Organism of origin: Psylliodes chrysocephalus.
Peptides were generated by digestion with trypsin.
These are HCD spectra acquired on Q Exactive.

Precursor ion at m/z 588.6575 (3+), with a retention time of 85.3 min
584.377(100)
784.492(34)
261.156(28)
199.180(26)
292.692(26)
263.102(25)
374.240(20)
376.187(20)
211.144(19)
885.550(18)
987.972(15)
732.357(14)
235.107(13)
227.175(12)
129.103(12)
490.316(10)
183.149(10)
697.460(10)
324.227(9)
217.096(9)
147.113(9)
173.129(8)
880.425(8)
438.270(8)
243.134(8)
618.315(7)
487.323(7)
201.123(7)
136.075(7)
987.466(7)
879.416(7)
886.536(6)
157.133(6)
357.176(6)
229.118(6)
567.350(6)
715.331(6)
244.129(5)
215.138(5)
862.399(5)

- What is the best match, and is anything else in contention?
  FDILENFTSLPLLNK
Confidence in the match: 99%
Not ruled out: none

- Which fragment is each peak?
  {"y1-H2O": 129.10, "y1": 147.11, "int SL-CO": 173.13, "int LP-CO": 183.15, "int IL-CO": 199.18, "int SL": 201.12, "int LP": 211.14, "int LE-CO": 215.14, "int IL": 227.18, "int DI": 229.12, "a2": 235.11, "int LE": 243.13, "y2-NH3": 244.13, "y2": 261.16, "b2": 263.10, "y5++": 292.69, "int LPL": 324.23, "int LEN": 357.18, "y3": 374.24, "b3": 376.19, "int PLLN": 438.27, "y4": 487.32, "y5-NH3": 567.35, "y5": 584.38, "b5": 618.32, "y6": 697.46, "b6-NH3": 715.33, "b6": 732.36, "y7": 784.49, "b7-NH3": 862.40}

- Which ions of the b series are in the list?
  b2, b3, b5 and b6.

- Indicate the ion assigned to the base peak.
  The ion at m/z 584.377 is y5, corresponding to the last 5 residues (PLLNK), charge 1+.

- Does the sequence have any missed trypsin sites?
  Zero missed sites.